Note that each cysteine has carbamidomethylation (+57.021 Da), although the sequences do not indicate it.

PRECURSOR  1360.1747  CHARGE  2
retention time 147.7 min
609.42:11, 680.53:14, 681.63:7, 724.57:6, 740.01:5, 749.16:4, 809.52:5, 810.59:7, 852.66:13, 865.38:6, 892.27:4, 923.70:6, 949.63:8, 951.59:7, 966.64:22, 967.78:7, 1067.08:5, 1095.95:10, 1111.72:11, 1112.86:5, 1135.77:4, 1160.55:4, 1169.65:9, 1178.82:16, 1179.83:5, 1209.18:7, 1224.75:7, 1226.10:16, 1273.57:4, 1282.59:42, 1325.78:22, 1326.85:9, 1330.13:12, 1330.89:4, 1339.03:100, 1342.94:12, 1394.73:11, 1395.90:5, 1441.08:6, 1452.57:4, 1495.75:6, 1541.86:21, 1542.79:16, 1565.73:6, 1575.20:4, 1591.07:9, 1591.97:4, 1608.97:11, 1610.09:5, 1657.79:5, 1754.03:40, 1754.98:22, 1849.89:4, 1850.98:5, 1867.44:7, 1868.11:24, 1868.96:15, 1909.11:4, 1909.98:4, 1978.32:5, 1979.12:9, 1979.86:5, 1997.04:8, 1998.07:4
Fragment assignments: {"609.42": "y_5+", "680.53": "y_6+", "681.63": "y_6+ iso1", "724.57": "b_6+", "852.66": "b_7+", "949.63": "b_8-NH3+", "951.59": "y_9+", "966.64": "b_8+", "967.78": "b_8+ iso1", "1067.08": "y_19++", "1095.95": "y_20++", "1111.72": "y_10+", "1112.86": "y_10+ iso1", "1178.82": "b_10+", "1179.83": "b_10+ iso1", "1224.75": "y_11+", "1282.59": "y_23++", "1325.78": "y_12+", "1326.85": "y_12+ iso1", "1394.73": "b_12+", "1395.90": "b_12+ iso1", "1495.75": "b_13+", "1541.86": "y_14+", "1542.79": "y_14+ iso1", "1591.07": "b_14-H2O+", "1608.97": "b_14+", "1610.09": "b_14+ iso1", "1754.03": "y_16+", "1754.98": "y_16+ iso1", "1850.98": "y_17-NH3+", "1868.11": "y_17+", "1868.96": "y_17+ iso1", "1909.11": "b_17-H2O+", "1979.12": "y_18-NH3+"}
Putative IDs: {"(carb)-ILIFGHQNPDTDTICSAIAYADLK": 0.75}

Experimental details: The sample under study is from Bacillus subtilis subsp. subtilis str. 168. Recorded for this sample: strain: 168 trp+; material: cells; extract: Lys-C digest; method: LTQ Orbitrap Elite, CID. The method of fragmentation was CID. Fragment masses are of low resolution, good to about 0.5 m/z.